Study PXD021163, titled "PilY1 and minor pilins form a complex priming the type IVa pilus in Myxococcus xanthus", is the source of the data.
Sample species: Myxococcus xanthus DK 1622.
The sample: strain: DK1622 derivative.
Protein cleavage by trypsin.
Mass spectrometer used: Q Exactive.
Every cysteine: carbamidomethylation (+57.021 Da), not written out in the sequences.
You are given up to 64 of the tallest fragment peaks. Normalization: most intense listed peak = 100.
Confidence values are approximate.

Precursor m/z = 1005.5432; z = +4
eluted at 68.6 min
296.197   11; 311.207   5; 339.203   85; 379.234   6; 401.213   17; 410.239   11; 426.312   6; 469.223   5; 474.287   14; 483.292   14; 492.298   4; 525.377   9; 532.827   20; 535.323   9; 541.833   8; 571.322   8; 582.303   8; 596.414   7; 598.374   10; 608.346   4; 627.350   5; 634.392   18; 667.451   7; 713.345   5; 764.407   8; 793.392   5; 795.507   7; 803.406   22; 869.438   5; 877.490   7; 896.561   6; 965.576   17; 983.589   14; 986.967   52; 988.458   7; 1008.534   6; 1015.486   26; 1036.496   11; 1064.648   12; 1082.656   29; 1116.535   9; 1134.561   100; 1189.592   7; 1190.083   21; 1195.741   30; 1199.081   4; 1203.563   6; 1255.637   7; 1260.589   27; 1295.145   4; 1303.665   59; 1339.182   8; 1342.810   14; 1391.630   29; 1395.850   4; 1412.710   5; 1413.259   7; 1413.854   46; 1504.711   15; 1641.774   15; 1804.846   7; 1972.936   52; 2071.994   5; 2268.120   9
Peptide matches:
1) KLALVAAGATSVLFAPLQPVVPAYHLMGSTPDTMGLPER | 99%
PTMs: none | Error: +0.3 ppm | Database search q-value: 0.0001 | Species: Myxococcus xanthus | Measured neutral mass: 4018.144 Da | Residues the ladder does not order: K1-L4, G8-A9, P16-Q18, P19-V20, P22-A23, P31-D32, T33-M34, G35-L36, P37-R39
Identified fragments:
- 401.213: y3
- 571.322: y5
- 803.406: y7
- 1015.486: y9
- 1116.535: y10
- 1203.563: y11
- 1260.589: y12
- 1391.630: y13
- 1504.711: y14
- 1641.774: y15
- 1804.846: y16
- 1972.936: y18
- 986.967: y18 2+
- 2071.994: y19
- 1036.496: y19 2+
- 2268.120: y21
- 1134.561: y21 2+
- 1303.665: y24 2+
- 869.438: y24 3+
- 1339.182: y25 2+
- 1412.710: y26 2+
- 426.312: b4
- 525.377: b5
- 596.414: b6
- 667.451: b7
- 795.507: b9
- 896.561: b10
- 983.589: b11
- 492.298: b11 2+
- 1082.656: b12
- 541.833: b12 2+
- 1195.741: b13
- 598.374: b13 2+
- 1342.810: b14
- 1413.854: b15
- 1189.592: y22-H2O 2+
- 1190.083: y22-NH3 2+
- 1295.145: y24-NH3 2+
- 296.197: b3-NH3
- 965.576: b11-H2O
- 483.292: b11-H2O 2+
- 1064.648: b12-H2O
- 532.827: b12-H2O 2+
- 1395.850: b15-H2O
- 339.203: internal-PLQ
- 410.239: internal-APLQ
- 469.223: internal-PAYH
- 535.323: internal-PLQPV
- 582.303: internal-PAYHL
- 627.350: internal-PVVPAY
- 634.392: internal-PLQPVV
- 713.345: internal-PAYHLM